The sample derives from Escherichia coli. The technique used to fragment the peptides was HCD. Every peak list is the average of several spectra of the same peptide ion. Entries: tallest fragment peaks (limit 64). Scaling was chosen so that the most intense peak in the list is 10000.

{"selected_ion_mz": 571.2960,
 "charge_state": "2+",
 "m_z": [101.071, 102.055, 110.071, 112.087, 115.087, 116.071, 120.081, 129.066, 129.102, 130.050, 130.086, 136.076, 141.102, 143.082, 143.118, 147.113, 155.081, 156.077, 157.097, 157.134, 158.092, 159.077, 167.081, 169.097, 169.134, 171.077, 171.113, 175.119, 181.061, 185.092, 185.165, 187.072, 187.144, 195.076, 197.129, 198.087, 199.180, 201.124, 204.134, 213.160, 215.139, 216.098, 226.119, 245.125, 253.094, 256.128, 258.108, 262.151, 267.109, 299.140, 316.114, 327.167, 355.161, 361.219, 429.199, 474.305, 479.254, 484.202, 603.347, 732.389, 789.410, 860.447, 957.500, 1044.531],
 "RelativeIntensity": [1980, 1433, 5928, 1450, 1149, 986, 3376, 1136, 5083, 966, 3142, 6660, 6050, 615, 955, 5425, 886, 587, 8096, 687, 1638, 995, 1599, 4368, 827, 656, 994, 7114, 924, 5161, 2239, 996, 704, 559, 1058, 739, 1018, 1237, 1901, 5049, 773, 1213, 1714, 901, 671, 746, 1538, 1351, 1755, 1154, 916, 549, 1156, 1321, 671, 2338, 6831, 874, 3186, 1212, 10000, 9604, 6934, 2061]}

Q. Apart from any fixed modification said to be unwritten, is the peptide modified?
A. Modifications to report: none.

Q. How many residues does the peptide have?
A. The peptide is 11 residues long.

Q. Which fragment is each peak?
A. 175.119: y_1, 262.151: y_2, 361.219: y_3, 474.305: y_4, 603.347: y_5, 732.389: y_6, 789.410: y_7, 860.447: y_8, 957.500: y_9, 479.254: y_9(2+), 1044.531: y_10, 185.092: b_2, 158.092: y_1-NH3, 245.125: y_2-NH3, 167.081: b_2-H2O, 157.097: a_2, 101.071: internal AG-CO, 129.066: internal AG, 141.102: internal PA-CO, 159.077: internal GE-CO, 169.097: internal PA, 185.165: internal LV-CO, 187.072: internal GE, 213.160: internal LV, 226.119: internal PAG, 256.128: internal SPA, 258.108: internal AGE, 316.114: internal GEE, 355.161: internal PAGE, 429.199: internal GEEL, 484.202: internal PAGEE, 102.055: imm E, 112.087: imm R-NH3

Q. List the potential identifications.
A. PSPAGEELVSR
Certainty: 99%

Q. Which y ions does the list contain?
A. y1, y2, y3, y4, y5, y6, y7, y8, y9 and y10.

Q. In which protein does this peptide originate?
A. Uroporphyrinogen-III synthase (hemD, P09126), residues 8 to 18.

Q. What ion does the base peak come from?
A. The peak at m/z 789.410 is y_7: the last 7 residues (GEELVSR), charge 1+.